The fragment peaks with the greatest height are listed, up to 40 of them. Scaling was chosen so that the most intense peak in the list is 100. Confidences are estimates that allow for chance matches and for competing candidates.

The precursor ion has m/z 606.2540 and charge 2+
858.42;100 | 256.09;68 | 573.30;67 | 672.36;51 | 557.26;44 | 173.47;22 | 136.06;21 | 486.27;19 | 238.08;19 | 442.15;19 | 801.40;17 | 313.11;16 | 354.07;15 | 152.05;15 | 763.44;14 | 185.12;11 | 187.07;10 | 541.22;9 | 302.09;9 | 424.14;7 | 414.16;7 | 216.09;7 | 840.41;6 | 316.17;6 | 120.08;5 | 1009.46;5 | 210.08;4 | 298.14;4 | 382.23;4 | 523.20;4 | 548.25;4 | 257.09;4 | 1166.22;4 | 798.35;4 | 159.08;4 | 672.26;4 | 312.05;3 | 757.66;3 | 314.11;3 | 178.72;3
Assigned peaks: 159.08 int GE-CO, 185.12 y1, 187.07 int GE, 256.09 b3-H3PO4, 257.09 b3-H3PO4 iso1, 313.11 b4-H3PO4, 314.11 b4-H3PO4 iso1, 316.17 y2, 354.07 b3, 442.15 b5-H3PO4, 486.27 y4, 541.22 b6-H3PO4, 557.26 precursor-H3PO4^2, 573.30 y5, 672.36 y6, 798.35 b9-H3PO4, 801.40 y7, 840.41 y8-H2O, 858.42 y8
Candidate sequences:
1. S[Phospho]GEGEVSGLMR[Label:13C(6)15N(4)] - 99%
PTMs: phosphorylation on S1 and a heavy SILAC label on R11
Calculated monoisotopic mass: 1210.4929 Da
Matched intensity: 74%
Backbone bonds with an ion: 7 of 10
Neutral mass: 1210.493 Da

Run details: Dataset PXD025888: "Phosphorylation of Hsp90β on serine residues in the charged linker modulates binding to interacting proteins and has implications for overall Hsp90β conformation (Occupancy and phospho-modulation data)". The sample originates from Homo sapiens. Source instrument: Orbitrap Fusion.